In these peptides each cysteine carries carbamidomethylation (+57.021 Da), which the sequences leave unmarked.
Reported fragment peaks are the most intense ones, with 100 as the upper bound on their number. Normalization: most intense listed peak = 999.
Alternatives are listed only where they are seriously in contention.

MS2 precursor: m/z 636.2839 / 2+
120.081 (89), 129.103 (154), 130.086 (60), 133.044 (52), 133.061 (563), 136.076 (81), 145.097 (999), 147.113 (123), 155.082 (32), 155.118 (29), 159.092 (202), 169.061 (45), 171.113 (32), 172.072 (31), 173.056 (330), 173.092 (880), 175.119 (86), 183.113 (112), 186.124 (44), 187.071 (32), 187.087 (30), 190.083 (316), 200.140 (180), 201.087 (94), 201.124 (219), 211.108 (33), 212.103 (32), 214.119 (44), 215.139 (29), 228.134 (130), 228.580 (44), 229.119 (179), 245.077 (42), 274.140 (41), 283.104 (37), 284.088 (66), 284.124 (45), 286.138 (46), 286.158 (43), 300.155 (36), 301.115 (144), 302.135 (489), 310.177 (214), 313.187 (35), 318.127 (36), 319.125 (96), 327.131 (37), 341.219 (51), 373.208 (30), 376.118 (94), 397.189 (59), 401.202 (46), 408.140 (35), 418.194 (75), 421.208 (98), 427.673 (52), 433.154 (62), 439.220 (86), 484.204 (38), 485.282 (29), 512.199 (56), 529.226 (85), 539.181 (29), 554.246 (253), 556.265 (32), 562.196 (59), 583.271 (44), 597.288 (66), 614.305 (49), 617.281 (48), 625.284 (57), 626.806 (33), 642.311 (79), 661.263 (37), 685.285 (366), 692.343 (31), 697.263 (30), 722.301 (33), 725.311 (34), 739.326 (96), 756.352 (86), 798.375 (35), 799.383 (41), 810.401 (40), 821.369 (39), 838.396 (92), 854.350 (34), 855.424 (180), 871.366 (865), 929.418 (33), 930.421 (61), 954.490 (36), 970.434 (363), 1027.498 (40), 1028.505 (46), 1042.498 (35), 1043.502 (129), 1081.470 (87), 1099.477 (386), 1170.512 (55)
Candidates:
1. TAEVWMDEYK (prob. 99%)
Precursor mass error: -0.6 ppm; Intensity explained: 59%; Bond coverage: 9 of 9; Precursor neutral mass: 1270.553 Da
Ion assignments:
a2: 145.097
b2: 173.092
y6: 871.366
b3: 302.135
y8: 1099.477
y5: 685.285
y7: 970.434
y4: 554.246
internal EV-CO: 201.124
y2: 310.177
imm. W: 159.092
internal EV: 229.119
y1-H2O: 129.103
y1: 147.113
y3-H2O: 421.208
internal MDE: 376.118
internal AE: 201.087
y8-H2O: 1081.470
y3: 439.220
imm. Y: 136.076
internal WMD: 433.154
y1-NH3: 130.086
internal WMDE: 562.196
y9: 1170.512
y6-NH3^2+: 427.673
b4: 401.202
b3-H2O: 284.124
internal DE: 245.077
a3: 274.140
internal AEV: 300.155
internal WM: 318.127
internal DEY: 408.140
internal EV-H2O: 211.108
b2-H2O: 155.082
a4: 373.208
internal MDEY: 539.181

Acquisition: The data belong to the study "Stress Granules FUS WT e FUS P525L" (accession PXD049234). Origin (species): Homo sapiens. Sample conditions: material: stress granule immunoprecipitate; genotype: FUS wild type; treatment: anti-GFP pull-down (GFP-G3BP1); stress: sodium arsenite 0.5 mM. The protein sample was treated with trypsin for digestion. Spectra were acquired by HCD fragmentation; the instrument was Orbitrap Exploris 480.